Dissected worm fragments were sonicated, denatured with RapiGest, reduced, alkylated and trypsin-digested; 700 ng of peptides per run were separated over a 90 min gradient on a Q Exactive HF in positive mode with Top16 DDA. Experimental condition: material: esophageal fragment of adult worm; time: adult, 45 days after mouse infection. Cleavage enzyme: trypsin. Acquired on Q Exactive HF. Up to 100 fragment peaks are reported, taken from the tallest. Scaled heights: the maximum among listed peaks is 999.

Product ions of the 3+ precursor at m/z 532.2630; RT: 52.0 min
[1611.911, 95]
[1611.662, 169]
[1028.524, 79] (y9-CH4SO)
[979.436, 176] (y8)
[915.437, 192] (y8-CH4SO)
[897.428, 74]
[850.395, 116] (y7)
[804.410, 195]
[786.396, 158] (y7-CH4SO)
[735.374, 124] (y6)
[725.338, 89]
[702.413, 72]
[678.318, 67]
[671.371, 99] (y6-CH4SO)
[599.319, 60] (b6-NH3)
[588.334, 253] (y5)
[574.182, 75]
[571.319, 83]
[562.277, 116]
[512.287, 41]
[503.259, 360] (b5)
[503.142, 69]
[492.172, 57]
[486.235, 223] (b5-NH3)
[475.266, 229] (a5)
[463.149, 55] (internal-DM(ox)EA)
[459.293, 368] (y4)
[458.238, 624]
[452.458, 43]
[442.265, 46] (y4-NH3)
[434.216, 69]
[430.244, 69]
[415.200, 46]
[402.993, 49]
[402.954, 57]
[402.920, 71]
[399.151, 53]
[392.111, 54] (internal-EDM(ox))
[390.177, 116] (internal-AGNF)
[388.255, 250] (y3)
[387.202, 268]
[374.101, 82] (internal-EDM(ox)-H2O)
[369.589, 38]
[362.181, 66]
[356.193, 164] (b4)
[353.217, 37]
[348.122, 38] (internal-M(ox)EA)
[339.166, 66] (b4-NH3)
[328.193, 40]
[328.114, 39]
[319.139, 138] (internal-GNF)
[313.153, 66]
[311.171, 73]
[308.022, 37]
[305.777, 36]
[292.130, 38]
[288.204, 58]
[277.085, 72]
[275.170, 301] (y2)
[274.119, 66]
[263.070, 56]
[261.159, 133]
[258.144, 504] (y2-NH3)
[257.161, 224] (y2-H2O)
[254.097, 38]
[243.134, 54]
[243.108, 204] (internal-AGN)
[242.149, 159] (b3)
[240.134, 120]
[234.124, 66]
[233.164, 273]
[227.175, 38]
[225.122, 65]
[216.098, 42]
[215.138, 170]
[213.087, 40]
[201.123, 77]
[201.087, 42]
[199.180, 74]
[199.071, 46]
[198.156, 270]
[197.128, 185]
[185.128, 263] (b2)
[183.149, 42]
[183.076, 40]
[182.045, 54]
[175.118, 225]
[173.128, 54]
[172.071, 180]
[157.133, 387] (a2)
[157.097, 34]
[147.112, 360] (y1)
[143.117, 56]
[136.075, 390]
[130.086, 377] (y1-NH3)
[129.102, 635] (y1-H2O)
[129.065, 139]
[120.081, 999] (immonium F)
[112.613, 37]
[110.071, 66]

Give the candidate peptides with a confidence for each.
LAGNFLEDM(ox)EAIQK
Posterior probability: 99%

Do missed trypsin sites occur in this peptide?
No, none.

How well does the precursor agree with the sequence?
The m/z should be 532.2642 in theory, so the error is -2.3 ppm.

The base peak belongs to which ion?
The signal at m/z 120.081 is annotated immonium F: the immonium ion of phenylalanine.

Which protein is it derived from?
Uncharacterized protein (A0A3Q0KRF9), residues 11 to 24 (other genes whose proteins hold it: 1).